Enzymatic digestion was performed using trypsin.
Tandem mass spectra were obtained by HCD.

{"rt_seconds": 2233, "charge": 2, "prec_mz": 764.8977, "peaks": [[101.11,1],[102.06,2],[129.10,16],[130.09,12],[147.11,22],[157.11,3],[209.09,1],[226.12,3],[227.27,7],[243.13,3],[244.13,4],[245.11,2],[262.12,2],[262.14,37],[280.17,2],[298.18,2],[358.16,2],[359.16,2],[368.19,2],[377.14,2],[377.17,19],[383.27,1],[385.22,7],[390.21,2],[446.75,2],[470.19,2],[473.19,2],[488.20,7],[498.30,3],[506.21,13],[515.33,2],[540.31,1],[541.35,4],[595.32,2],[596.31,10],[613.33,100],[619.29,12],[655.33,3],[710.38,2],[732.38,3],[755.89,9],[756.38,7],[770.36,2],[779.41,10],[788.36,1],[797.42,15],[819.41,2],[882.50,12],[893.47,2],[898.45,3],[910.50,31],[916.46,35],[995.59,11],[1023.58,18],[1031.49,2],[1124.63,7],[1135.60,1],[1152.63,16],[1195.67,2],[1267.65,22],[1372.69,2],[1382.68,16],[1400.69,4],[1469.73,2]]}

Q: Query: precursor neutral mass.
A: First m/z − 1.00728, then × 2: 1527.781 Da.

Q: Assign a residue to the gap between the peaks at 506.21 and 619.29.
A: Gap of 113.08 observed, consistent with residue mass 113.08 for leucine or isoleucine (L/I).

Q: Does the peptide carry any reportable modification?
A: The answer is no.

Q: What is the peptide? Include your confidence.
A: RVEIDPSLLEDDK - 99%

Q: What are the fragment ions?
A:
  101.11 immonium K
  102.06 immonium E
  129.10 y1-H2O
  130.09 y1-NH3
  147.11 y1
  243.13 internal-EI
  244.13 y2-H2O
  245.11 y2-NH3
  262.14 y2
  280.17 internal-PSL-H2O
  298.18 internal-PSL
  358.16 internal-EID
  359.16 y3-H2O
  368.19 b3-NH3
  377.17 y3
  385.22 b3
  390.21 b7-H2O²⁺
  446.75 b8-H2O²⁺
  473.19 internal-LEDD
  488.20 y4-H2O
  498.30 b4
  506.21 y4
  540.31 internal-PSLLE
  595.32 b5-H2O
  596.31 b5-NH3
  613.33 b5
  619.29 y5
  655.33 internal-PSLLED
  710.38 b6
  732.38 y6
  755.89 precursor-H2O²⁺
  756.38 precursor-NH3²⁺
  779.41 b7-H2O
  797.42 b7
  819.41 y7
  882.50 a8
  893.47 b8-NH3
  898.45 y8-H2O
  910.50 b8
  916.46 y8
  995.59 a9
  1023.58 b9
  1031.49 y9
  1124.63 a10
  1135.60 b10-NH3
  1152.63 b10
  1267.65 b11
  1372.69 y12
  1382.68 b12